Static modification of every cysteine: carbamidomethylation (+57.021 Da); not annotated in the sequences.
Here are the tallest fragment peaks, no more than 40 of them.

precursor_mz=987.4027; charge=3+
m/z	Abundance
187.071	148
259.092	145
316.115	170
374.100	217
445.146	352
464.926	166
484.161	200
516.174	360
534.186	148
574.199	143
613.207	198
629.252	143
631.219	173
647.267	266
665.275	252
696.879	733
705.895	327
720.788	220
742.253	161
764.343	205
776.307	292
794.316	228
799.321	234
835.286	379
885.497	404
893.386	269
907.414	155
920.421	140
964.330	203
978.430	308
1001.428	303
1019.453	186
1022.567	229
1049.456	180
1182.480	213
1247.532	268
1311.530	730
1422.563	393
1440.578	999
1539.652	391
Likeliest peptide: EDM(ox)AALEKDYEEVGVDSVEGEGEEEGE 90%
Mods: oxidation on M3
Chemical formula: C120H182N28O57S
Calculated mass: 2959.1924 Da
Precursor mass error: -2.1 ppm
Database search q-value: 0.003
Observed mass: 2959.186 Da
Order not shown by the fragments: E1-A5, K8-Y10, G14-V18, G20-E27
Identified fragments: 187.071: y2-H2O; 259.092: int EE; 316.115: y3-H2O; 374.100: b3-H2O; 445.146: y4-H2O; 516.174: b5-H2O; 534.186: b5; 574.199: y5-H2O; 629.252: b6-H2O; 631.219: y6-H2O; 647.267: b6; 720.788: b12++; 776.307: b7; 835.286: y8; 964.330: y9; 1001.428: b9-H2O; 1182.480: b10; 1247.532: b11-CH4SO; 1311.530: b11; 1422.563: b12-H2O; 1440.578: b12; 1539.652: b13

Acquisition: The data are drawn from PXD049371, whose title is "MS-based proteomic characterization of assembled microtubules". Organism of origin: Bos taurus. Conditions of this sample: material: assembled microtubules from brain tubulin; treatment: assembly with GDP-tubulin. For digestion, trypsin was used. The peptides were measured on Q Exactive HF.